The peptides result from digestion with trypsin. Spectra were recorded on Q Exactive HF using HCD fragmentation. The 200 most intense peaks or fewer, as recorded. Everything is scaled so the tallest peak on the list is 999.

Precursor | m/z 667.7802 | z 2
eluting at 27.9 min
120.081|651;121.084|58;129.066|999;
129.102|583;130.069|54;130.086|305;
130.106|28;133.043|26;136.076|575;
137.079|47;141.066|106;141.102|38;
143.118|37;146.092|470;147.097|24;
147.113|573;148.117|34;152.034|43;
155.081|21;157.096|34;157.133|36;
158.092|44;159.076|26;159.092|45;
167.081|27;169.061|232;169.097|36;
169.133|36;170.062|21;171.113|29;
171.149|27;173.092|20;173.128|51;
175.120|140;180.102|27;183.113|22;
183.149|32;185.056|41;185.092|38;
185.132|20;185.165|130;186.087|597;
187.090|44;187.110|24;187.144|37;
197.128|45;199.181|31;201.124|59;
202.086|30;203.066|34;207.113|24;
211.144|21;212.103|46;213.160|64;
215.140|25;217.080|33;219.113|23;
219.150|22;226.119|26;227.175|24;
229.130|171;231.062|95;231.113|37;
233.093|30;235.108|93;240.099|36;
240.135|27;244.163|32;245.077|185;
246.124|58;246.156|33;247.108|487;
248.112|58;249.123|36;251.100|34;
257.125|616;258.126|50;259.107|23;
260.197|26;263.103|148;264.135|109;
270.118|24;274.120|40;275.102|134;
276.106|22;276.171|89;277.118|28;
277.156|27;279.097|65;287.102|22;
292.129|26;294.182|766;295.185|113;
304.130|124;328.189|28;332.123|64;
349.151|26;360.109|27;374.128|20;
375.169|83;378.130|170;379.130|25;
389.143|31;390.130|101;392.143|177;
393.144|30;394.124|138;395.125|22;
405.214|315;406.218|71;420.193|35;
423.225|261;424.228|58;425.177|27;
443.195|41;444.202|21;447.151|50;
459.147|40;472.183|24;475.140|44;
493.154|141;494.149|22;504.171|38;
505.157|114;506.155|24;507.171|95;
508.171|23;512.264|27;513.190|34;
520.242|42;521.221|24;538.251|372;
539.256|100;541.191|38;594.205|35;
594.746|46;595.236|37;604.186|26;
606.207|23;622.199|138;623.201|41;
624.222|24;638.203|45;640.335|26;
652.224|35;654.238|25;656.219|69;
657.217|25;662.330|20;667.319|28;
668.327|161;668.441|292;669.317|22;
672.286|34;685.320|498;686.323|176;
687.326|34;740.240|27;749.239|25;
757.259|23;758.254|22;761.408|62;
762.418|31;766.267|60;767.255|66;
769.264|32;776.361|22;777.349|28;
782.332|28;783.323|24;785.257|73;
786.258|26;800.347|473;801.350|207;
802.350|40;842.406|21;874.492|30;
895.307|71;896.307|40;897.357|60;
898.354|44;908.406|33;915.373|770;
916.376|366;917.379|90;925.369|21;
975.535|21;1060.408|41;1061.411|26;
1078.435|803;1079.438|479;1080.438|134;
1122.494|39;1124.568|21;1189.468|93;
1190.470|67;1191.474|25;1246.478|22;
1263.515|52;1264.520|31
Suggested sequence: AGQYDDFDEFK (99%)
PTMs: none; Elemental formula: C60H79N13O22; Theoretical neutral mass: 1333.5463 Da; Mass error: -0.3 ppm; Matched intensity: 69%; Neutral mass: 1333.546 Da
Annotation:
147.113: y1
294.182: y2
423.225: y3
538.251: y4
685.320: y5
800.347: y6
915.373: y7
1078.435: y8
1263.515: y10
129.066: b2
257.125: b3
420.193: b4
129.102: y1-18
130.086: y1-17
276.171: y2-18
277.156: y2-17
405.214: y3-18
520.242: y4-18
521.221: y4-17
782.332: y6-18
783.323: y6-17
897.357: y7-18
1189.468: y9-17
594.746: y9-18(2+)
595.236: y9-17(2+)
240.099: b3-17
895.307: b8-17
229.130: a3
158.092: int(GQ-28)
186.087: int(GQ)
203.066: int(DD-28)
231.062: int(DD)
235.108: int(DF-28)
245.077: int(DE)
249.123: int(EF-28)
259.107: int(EF-18)
263.103: int(DF)
264.135: int(QY-28)
277.118: int(EF)
279.097: int(YD)
292.129: int(QY)
349.151: int(GQY)
378.130: int(DDF)
392.143: int(FDE)
394.124: int(YDD)
493.154: int(DDFD)
507.171: int(DFDE)
541.191: int(YDDF)
120.081: Imm-F
136.076: Imm-Y
121.084: Imm-F M+1
130.069: b2 M+1
130.106: y1-18 M+1
137.079: Imm-Y M+1
148.117: y1 M+1
187.090: int(GQ) M+1
258.126: b3 M+1
295.185: y2 M+1
379.130: int(DDF) M+1
393.144: int(FDE) M+1
395.125: int(YDD) M+1
406.218: y3-18 M+1
424.228: y3 M+1
508.171: int(DFDE) M+1
539.256: y4 M+1
686.323: y5 M+1
687.326: y5 M+2
801.350: y6 M+1
802.350: y6 M+2
896.307: b8-17 M+1
898.354: y7-18 M+1
916.376: y7 M+1
917.379: y7 M+2
1079.438: y8 M+1
1080.438: y8 M+2
1190.470: y9-17 M+1
1191.474: y9-17 M+2
1264.520: y10 M+1